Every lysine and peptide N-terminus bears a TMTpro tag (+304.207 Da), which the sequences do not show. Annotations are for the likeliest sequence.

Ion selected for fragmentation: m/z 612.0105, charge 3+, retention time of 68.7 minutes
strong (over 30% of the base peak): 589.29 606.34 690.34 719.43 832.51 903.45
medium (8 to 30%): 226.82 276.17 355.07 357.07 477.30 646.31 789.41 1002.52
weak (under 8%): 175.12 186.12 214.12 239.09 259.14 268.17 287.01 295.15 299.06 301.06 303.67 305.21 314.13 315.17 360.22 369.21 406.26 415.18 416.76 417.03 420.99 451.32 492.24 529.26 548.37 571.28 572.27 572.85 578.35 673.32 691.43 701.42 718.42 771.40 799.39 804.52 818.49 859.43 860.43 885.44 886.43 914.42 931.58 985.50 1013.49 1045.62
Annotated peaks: b4+ (719.43), b3+ (606.34), y5+ (589.29), b5+ (832.51), y6+ (690.34), y8+ (903.45), y7+ (789.41), y2+ (276.17), b2+ (477.30), y9+ (1002.52), a4+ (691.43), y5-NH3+ (572.27), b1+ (406.26), VN internal (214.12), b6+ (931.58), y1+ (175.12), y8-NH3+ (886.43), y4+ (492.24), y5++ (295.15), a5+ (804.52), VN-CO internal (186.12), a3+ (578.35), TPSE internal (415.18), y9-NH3+ (985.50), b7+ (1045.62), y6-NH3+ (673.32), PSE internal (314.13), y5-H2O+ (571.28), b4-H2O+ (701.42), y2-NH3+ (259.14), y7-H2O+ (771.40), NVT internal (315.17), intact tag (305.21), y8-H2O+ (885.44)
Likeliest peptide: TAELLVNVTPSETR
ID confidence: secure, 99%
Modifications: only the fixed ones
Chemical formula: C73[13C]7H137N19[15N]2O27
Monoisotopic mass: 1833.0168 Da
Bonds covered: 12 of 13
Order not fixed by the main ion series: S11-E12

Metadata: For digestion, trypsin was used. The instrument was Orbitrap Fusion Lumos.